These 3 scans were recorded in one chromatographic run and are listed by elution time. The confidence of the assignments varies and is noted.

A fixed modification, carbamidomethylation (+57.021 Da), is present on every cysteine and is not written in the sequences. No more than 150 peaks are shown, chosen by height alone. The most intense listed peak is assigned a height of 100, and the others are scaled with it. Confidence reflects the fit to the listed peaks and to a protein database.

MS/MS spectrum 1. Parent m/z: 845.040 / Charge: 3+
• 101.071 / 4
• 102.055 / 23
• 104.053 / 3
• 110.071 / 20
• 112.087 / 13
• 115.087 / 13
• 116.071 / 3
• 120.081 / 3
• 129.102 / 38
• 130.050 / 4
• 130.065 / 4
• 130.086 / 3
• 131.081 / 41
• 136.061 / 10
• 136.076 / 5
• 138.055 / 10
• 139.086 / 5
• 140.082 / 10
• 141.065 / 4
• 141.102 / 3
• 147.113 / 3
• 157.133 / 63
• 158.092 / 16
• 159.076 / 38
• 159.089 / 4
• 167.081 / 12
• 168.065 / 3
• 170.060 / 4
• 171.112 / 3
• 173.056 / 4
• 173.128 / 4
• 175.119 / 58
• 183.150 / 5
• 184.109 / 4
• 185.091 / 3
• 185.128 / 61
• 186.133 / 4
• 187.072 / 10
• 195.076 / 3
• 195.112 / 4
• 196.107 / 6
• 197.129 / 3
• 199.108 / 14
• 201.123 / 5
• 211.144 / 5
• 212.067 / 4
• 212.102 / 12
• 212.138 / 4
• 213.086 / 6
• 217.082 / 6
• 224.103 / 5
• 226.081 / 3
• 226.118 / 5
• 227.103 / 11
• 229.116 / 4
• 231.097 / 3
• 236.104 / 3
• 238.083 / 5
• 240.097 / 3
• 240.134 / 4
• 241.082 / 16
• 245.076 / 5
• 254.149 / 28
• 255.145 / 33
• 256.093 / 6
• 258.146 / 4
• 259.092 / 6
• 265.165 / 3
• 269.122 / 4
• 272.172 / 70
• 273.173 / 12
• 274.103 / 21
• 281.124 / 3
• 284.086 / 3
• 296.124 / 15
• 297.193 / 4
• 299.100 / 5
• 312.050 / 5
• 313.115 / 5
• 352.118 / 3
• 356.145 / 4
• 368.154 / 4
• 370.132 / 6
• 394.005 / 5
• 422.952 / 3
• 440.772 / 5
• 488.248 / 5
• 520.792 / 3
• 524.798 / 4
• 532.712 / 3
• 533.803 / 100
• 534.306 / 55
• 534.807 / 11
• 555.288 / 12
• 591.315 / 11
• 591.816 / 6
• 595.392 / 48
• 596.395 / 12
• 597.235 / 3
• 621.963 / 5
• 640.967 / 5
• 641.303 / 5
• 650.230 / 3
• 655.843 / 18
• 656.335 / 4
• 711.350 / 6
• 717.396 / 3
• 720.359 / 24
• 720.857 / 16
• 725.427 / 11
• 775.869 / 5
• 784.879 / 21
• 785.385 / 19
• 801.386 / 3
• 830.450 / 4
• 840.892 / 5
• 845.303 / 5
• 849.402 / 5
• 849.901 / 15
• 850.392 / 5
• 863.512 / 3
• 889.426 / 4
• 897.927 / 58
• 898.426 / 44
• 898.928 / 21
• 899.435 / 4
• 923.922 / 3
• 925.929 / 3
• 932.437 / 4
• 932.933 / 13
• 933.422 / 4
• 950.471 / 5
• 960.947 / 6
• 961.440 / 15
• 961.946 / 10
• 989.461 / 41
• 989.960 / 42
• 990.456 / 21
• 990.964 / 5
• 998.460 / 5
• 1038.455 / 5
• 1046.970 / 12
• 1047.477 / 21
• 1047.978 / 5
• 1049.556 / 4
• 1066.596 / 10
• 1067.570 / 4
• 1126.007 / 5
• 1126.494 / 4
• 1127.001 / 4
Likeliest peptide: LASADGGS[Phospho]PEEEEDGEREPLLPR
Probability correct: 99%
Modifications: phosphorylation on S8
Formula: C101H162N29O45P
Protein: Phosphatidylinositol 4-kinase type 2-beta (PI4K2B, Q8TCG2)
Taxon: Homo sapiens
Explained peaks:
- 175.119: y(1)+
- 272.172: y(2)+
- 595.392: y(5)+
- 440.772: y(7)++
- 1066.596: y(9)+
- 533.803: y(9)++
- 591.315: y(10)++
- 655.843: y(11)++
- 720.359: y(12)++
- 784.879: y(13)++
- 849.402: y(14)++
- 897.927: y(15)++
- 1038.455: y(18)++
- 185.128: b(2)+
- 158.092: y(1)-NH3+
- 255.145: y(2)-NH3+
- 863.512: y(7)-NH3+
- 524.798: y(9)-H2O++
- 711.350: y(12)-H2O++
- 775.869: y(13)-H2O++
- 840.892: y(14)-NH3++
- 932.437: y(16)-H3PO4++
- 960.947: y(17)-H3PO4++
- 989.461: y(18)-H3PO4++
- 1046.970: y(19)-H3PO4++
- 1126.007: y(21)-H3PO4++
- 254.149: b(3)-H2O+
- 157.133: a(2)+
- 131.081: AS-CO internal
- 141.065: AS-H2O internal
- 159.076: AS internal
- 173.056: DG internal
- 183.150: PL-CO internal
- 187.072: AD internal
- 199.108: PE-CO internal
- 211.144: PL internal
- 217.082: ED-CO internal
- 227.103: PE internal
- 231.097: EE-CO internal
- 241.082: EE-H2O internal
- 245.076: ED internal
- 256.093: SAD-H2O internal
- 259.092: EE internal
- 274.103: SAD internal
- 356.145: PEE internal
- 102.055: Imm-E
- 112.087: Imm-R-NH3
- 186.133: b(2)+ iso1
- 273.173: y(2)+ iso1
- 534.306: y(9)++ iso1
- 534.807: y(9)++ iso2
- 591.816: y(10)++ iso1
- 596.395: y(5)+ iso1
- 720.857: y(12)++ iso1
- 785.385: y(13)++ iso1
- 898.426: y(15)++ iso1
- 898.928: y(15)++ iso2
- 899.435: y(15)++ iso3
- 989.960: y(18)-H3PO4++ iso1
- 990.456: y(18)-H3PO4++ iso2
- 990.964: y(18)-H3PO4++ iso3
- 1047.477: y(19)-H3PO4++ iso1
- 1047.978: y(19)-H3PO4++ iso2

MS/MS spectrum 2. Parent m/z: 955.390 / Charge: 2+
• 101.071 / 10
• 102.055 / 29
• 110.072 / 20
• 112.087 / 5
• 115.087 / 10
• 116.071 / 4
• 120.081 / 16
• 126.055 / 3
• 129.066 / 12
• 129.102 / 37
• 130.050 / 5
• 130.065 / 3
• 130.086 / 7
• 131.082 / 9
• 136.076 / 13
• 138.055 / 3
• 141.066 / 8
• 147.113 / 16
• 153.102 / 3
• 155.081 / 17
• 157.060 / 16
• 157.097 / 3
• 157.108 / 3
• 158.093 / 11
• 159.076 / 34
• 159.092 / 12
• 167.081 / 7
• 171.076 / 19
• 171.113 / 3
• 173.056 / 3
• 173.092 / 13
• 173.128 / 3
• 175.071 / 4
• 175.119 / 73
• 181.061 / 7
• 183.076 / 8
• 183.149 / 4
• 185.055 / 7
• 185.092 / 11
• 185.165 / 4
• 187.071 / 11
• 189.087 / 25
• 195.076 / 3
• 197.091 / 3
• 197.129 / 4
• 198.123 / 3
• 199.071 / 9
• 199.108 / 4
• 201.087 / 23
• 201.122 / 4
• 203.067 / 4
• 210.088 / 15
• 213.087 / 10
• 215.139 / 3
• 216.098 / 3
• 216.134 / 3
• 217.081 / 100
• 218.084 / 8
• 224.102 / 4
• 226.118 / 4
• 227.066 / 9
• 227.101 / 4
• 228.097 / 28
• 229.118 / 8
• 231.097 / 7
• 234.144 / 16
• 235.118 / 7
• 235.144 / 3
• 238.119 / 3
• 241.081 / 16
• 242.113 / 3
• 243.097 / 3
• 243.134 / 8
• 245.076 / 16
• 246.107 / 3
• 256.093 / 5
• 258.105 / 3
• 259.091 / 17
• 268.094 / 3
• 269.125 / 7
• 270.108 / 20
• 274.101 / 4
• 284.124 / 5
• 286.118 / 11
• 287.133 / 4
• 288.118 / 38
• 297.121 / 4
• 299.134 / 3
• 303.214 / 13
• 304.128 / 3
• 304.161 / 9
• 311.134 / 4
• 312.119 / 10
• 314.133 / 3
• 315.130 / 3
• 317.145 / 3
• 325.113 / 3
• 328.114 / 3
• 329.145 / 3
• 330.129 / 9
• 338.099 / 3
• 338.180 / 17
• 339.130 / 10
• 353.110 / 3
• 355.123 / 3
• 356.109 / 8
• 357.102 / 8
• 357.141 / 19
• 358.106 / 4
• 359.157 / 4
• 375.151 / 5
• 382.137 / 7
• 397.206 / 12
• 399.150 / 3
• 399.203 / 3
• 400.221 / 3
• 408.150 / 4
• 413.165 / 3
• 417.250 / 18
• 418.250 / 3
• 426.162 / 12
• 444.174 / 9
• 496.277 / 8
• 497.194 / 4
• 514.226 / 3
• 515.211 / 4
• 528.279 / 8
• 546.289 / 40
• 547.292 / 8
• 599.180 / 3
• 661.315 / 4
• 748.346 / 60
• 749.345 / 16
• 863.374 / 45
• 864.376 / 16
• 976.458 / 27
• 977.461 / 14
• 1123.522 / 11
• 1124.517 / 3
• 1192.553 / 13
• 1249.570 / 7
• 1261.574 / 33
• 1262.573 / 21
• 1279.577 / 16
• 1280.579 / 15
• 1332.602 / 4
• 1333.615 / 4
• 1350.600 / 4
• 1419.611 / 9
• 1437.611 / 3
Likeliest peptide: TDASSASS[Phospho]FLDSDELER
Probability correct: 90%
Alternatives: TDASSAS[Phospho]SFLDSDELER 10%
The fragments leave the site open.
Modifications: phosphorylation on S8
Formula: C74H117N20O37P
Protein: RNA-binding protein 39 (RBM39, Q14498)
Taxon: Homo sapiens
Explained peaks (top candidate):
- 175.119: y(1)+
- 304.161: y(2)+
- 417.250: y(3)+
- 546.289: y(4)+
- 661.315: y(5)+
- 748.346: y(6)+
- 863.374: y(7)+
- 976.458: y(8)+
- 1123.522: y(9)+
- 217.081: b(2)+
- 288.118: b(3)+
- 375.151: b(4)+
- 157.108: y(1)-H2O+
- 158.093: y(1)-NH3+
- 287.133: y(2)-NH3+
- 400.221: y(3)-NH3+
- 528.279: y(4)-H2O+
- 1192.553: y(10)-H3PO4+
- 1279.577: y(11)-H3PO4+
- 199.071: b(2)-H2O+
- 270.108: b(3)-H2O+
- 357.141: b(4)-H2O+
- 444.174: b(5)-H2O+
- 515.211: b(6)-H2O+
- 189.087: a(2)+
- 131.082: AS-CO internal
- 141.066: AS-H2O internal
- 157.060: SS-H2O internal
- 159.076: AS internal
- 175.071: SS internal
- 185.055: DS-H2O internal
- 187.071: DA internal
- 201.122: LD-CO internal
- 203.067: DS internal
- 215.139: EL-CO internal
- 227.066: DE-H2O internal
- 228.097: ASS-H2O internal
- 229.118: LD internal
- 243.134: EL internal
- 245.076: DE internal
- 246.107: ASS internal
- 256.093: DAS-H2O internal
- 274.101: DAS internal
- 317.145: ASSA internal
- 102.055: Imm-E
- 112.087: Imm-R-NH3
- 120.081: Imm-F
- 218.084: b(2)+ iso1
- 418.250: y(3)+ iso1
- 547.292: y(4)+ iso1
- 749.345: y(6)+ iso1
- 864.376: y(7)+ iso1
- 977.461: y(8)+ iso1
- 1124.517: y(9)+ iso1
- 1280.579: y(11)-H3PO4+ iso1

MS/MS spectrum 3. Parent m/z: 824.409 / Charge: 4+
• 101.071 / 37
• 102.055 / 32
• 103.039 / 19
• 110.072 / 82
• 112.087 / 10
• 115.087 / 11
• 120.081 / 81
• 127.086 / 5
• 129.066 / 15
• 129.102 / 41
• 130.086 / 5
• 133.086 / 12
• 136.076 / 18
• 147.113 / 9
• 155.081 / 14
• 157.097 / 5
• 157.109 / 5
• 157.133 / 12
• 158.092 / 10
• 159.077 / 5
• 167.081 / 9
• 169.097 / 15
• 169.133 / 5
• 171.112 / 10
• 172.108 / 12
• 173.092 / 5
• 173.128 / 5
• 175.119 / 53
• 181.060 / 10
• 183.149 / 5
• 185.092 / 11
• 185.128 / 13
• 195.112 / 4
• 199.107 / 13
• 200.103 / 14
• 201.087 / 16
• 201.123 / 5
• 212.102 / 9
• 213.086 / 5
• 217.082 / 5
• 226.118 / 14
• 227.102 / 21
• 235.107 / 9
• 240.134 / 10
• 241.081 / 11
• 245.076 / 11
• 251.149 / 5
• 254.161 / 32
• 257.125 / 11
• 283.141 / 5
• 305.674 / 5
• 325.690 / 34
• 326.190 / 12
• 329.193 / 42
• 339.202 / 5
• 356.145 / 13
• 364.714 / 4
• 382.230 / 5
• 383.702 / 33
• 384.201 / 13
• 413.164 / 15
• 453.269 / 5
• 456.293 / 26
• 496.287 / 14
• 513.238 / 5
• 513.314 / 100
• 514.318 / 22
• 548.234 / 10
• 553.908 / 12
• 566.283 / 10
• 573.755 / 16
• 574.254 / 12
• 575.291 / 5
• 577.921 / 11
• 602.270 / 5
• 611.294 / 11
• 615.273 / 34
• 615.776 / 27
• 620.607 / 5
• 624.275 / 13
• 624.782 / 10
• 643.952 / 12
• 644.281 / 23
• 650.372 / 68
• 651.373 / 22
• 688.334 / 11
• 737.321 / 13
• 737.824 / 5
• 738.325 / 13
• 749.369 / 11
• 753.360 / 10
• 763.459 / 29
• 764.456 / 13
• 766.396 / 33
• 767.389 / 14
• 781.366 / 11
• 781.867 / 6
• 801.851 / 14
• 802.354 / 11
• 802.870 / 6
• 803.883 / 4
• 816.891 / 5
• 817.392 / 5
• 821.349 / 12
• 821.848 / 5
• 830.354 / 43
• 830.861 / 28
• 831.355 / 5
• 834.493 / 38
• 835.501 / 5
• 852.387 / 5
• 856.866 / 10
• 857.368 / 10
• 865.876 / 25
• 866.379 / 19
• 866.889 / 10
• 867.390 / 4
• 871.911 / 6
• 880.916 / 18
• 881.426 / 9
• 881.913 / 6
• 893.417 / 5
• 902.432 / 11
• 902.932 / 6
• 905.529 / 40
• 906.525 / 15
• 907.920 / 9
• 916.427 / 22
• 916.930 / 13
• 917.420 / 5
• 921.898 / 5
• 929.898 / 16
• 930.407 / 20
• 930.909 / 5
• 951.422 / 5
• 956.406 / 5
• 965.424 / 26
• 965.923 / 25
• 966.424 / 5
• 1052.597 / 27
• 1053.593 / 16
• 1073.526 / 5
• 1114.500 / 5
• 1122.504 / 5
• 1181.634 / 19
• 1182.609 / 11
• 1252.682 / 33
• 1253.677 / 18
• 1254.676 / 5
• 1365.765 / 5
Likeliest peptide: RPAERSS[Phospho]PGQTPEEGAQALAEFAALHGPALR
Probability correct: 75%
Alternatives: RPAERS[Phospho]SPGQTPEEGAQALAEFAALHGPALR 20%
The fragments leave the site open.
Protein: Tubulin--tyrosine ligase-like protein 12 (TTLL12, Q14166)
Taxon: Homo sapiens
Explained peaks (top candidate):
- 175.119: y(1)+
- 456.293: y(4)+
- 513.314: y(5)+
- 650.372: y(6)+
- 325.690: y(6)++
- 763.459: y(7)+
- 382.230: y(7)++
- 834.493: y(8)+
- 905.529: y(9)+
- 453.269: y(9)++
- 1052.597: y(10)+
- 1181.634: y(11)+
- 1252.682: y(12)+
- 1365.765: y(13)+
- 254.161: b(2)+
- 305.674: b(5)++
- 573.755: b(10)++
- 624.275: b(11)++
- 737.321: b(13)++
- 801.851: b(14)++
- 830.354: b(15)++
- 553.908: b(15)+++
- 865.876: b(16)++
- 929.898: b(17)++
- 965.424: b(18)++
- 643.952: b(18)+++
- 157.109: y(1)-H2O+
- 158.092: y(1)-NH3+
- 496.287: y(5)-NH3+
- 766.396: b(7)-H3PO4+
- 383.702: b(7)-H3PO4++
- 575.291: b(11)-H3PO4++
- 615.273: b(11)-H2O++
- 688.334: b(13)-H3PO4++
- 781.366: b(15)-H3PO4++
- 821.349: b(15)-H2O++
- 816.891: b(16)-H3PO4++
- 856.866: b(16)-H2O++
- 880.916: b(17)-H3PO4++
- 916.427: b(18)-H3PO4++
- 127.086: PG-CO internal
- 129.066: GA internal
- 155.081: PG internal
- 157.133: AL-CO internal
- 169.097: PA internal
- 171.112: TP-CO internal
- 172.108: AQ-CO internal
- 173.092: AE-CO internal
- 185.128: AL internal
- 199.107: TP internal
- 200.103: AQ internal
- 201.087: AE internal
- 226.118: GPA internal
- 227.102: PE internal
- 251.149: LH internal
- 257.125: GAQ internal
- 283.141: PGQ internal
- 339.202: GPAL internal
- 356.145: PEE internal
- 413.164: PEEG internal
- 101.071: Imm-Q
- 102.055: Imm-E
- 110.072: Imm-H
- 112.087: Imm-R-NH3
- 120.081: Imm-F
- 326.190: y(6)++ iso1
- 384.201: b(7)-H3PO4++ iso1
- 514.318: y(5)+ iso1
- 574.254: b(10)++ iso1
- 615.776: b(11)-H2O++ iso1
- 644.281: b(18)+++ iso1
- 651.373: y(6)+ iso1
- 737.824: b(13)++ iso1
- 781.867: b(15)-H3PO4++ iso1
- 802.354: b(14)++ iso1
- 817.392: b(16)-H3PO4++ iso1
- 821.848: b(15)-H2O++ iso1
- 830.861: b(15)++ iso1
- 835.501: y(8)+ iso1
- 857.368: b(16)-H2O++ iso1
- 866.379: b(16)++ iso1
- 881.426: b(17)-H3PO4++ iso1
- 906.525: y(9)+ iso1
- 916.930: b(18)-H3PO4++ iso1
- 930.407: b(17)++ iso1
- 930.909: b(17)++ iso2
- 965.923: b(18)++ iso1
- 966.424: b(18)++ iso2
- 1053.593: y(10)+ iso1
- 1253.677: y(12)+ iso1
- 1254.676: y(12)+ iso2

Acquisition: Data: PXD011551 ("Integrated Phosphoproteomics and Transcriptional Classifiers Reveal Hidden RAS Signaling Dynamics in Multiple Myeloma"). Source species: Homo sapiens. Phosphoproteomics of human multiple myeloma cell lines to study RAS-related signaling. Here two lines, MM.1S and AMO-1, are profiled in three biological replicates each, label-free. Sample details: health: multiple myeloma; strain: MM.1S; extract: phosphopeptide enrichment (Fe3+-IMAC). Protease used: trypsin. Acquisition: HCD on Q Exactive Plus.